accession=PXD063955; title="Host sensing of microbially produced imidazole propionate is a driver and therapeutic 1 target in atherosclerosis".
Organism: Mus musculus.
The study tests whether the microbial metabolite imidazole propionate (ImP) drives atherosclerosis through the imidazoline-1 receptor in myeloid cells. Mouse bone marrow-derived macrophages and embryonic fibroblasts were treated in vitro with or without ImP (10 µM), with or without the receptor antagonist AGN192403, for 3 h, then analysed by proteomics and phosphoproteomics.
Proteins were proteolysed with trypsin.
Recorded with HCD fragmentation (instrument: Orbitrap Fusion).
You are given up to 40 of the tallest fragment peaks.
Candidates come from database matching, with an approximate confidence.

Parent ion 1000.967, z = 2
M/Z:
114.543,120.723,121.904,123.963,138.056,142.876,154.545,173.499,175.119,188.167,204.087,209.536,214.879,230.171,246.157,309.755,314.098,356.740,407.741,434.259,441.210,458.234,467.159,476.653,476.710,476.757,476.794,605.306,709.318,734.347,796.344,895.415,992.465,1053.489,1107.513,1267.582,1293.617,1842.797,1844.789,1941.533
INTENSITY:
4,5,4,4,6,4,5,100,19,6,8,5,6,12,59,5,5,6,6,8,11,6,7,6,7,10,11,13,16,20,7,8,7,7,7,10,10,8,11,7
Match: (+304.21)-EC(+57.02)DSVSAVDEFPDAR - confident
Formula: C77[13C]7H130N20[15N]2O32S | Monoisotopic mass: 1999.9118 Da | Intensity explained: 41% | Cleavages seen: 10 of 14 | Organism: Mus musculus | Residues the ladder does not order: C2-D3, S6-A7, V8-D9, P12-D13
Labelled peaks:
y2 246.157
y6 734.347
y1 175.119
b3 709.318
y5 605.306
y4-NH3 441.210
b9 1267.582
b5 895.415
b1 434.259
b7 1053.489
parent-NH3++ 992.465
b4 796.344
y4 458.234